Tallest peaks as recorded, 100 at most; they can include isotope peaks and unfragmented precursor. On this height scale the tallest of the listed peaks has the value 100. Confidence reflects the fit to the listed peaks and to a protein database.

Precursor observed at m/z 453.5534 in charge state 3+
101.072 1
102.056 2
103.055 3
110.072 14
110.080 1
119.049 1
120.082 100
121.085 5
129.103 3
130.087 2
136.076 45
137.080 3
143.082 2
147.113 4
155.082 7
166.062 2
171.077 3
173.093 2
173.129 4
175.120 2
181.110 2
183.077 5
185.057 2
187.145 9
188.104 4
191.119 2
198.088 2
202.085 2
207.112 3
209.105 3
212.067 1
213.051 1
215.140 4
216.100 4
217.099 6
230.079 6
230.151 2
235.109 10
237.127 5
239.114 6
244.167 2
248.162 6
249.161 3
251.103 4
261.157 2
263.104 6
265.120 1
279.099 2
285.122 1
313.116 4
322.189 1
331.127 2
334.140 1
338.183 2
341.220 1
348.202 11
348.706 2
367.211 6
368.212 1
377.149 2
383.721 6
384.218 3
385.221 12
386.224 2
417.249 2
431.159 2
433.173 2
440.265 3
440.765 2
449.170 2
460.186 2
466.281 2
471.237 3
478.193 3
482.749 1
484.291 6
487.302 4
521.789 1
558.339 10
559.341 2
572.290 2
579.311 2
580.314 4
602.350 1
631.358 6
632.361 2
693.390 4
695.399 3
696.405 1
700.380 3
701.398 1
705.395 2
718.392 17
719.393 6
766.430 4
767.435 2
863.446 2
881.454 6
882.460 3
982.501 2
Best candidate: FDNTYSFVHTK (very high)
Modifications: none; Molecular formula: C63H87N15O19; Calculated mass: 1357.6303 Da; Mass error: +6.0 ppm; Share of listed intensity explained: 66%; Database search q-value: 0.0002; Protein: SEC14 like lipid binding 3 (SEC14L3, A0A3Q2KSD9); Location: 333-343; Taxon: Equus caballus; Neutral mass: 1357.638 Da; Residues whose order the peaks leave open: F1-D2
Fragment matches:
immonium H: 110.072
immonium F: 120.082
immonium F M+1: 121.085
y1-H2O: 129.103
y1-NH3: 130.087
immonium Y: 136.076
immonium Y M+1: 137.080
y1: 147.113
NT-CO internal: 188.104
NT-H2O internal: 198.088
DN-CO internal: 202.085
NT internal: 216.100
DN internal: 230.079
y2-H2O: 230.151
a2: 235.109
HT internal: 239.114
y2: 248.162
YS internal: 251.103
b2: 263.104
TY internal: 265.120
DNT-H2O internal: 313.116
DNT internal: 331.127
VHT internal: 338.183
y3-H2O: 367.211
y3-H2O M+1: 368.212
b3: 377.149
y3: 385.221
y3 M+1: 386.224
b4-H2O: 460.186
y4-H2O: 466.281
SFVH internal: 471.237
b4: 478.193
y8-H2O(2+): 482.749
y4: 484.291
y5: 631.358
y5 M+1: 632.361
y6-H2O: 700.380
y6: 718.392
y6 M+1: 719.393
y7-H2O: 863.446
y7: 881.454
y7 M+1: 882.460
y8: 982.501

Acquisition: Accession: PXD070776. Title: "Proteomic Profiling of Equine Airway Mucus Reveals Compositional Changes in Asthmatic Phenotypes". Derived from Equus caballus. The sample: material: airway mucus from bronchoalveolar lavage fluid; extract: Alcian Blue precipitated mucus pellet, FASP tryptic digest. Digestion: trypsin. The mass spectrometer used was Q Exactive HF, with HCD as the fragmentation method.